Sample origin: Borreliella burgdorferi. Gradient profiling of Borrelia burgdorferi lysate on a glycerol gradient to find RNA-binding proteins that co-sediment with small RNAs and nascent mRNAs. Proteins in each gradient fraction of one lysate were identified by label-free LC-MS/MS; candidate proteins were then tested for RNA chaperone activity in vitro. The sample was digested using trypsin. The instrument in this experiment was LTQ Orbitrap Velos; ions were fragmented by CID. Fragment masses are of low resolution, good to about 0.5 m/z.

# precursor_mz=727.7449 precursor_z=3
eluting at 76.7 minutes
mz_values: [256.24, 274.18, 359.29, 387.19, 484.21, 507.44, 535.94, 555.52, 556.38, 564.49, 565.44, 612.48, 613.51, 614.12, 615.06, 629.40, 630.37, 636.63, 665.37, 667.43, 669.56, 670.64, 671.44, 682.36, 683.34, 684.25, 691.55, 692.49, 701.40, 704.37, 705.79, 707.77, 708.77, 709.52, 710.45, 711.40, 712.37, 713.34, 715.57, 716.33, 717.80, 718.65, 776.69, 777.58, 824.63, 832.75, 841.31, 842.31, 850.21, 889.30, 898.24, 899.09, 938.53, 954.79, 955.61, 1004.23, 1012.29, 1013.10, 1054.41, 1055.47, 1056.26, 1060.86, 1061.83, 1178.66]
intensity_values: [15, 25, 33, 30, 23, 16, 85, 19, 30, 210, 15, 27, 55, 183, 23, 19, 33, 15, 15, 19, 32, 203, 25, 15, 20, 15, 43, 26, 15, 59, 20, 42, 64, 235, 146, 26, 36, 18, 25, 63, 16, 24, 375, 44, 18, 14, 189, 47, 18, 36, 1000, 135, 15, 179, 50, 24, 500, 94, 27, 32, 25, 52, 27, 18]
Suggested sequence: ASDINEVILVGGSTRIPAIQK
Estimated probability: 99%
Molecular formula: C95H165N27O31; Theoretical neutral mass: 2180.2165 Da; Bonds covered: 10 of 20; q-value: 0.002; From protein: Chaperone protein DnaK (dnaK, P0C922); Neutral mass: 2180.213 Da
Annotation: 274.18 (b3), 387.19 (b4), 484.21 (b5-NH3), 535.94 (y10++), 564.49 (y11++), 614.12 (y12++), 630.37 (b6), 669.56 (y6), 670.64 (y13++), 712.37 (b7-NH3), 713.34 (b7-NH3 isotope), 776.69 (y15++), 841.31 (y16++), 898.24 (y17++), 954.79 (y18++), 1012.29 (y19++), 1054.41 (b10)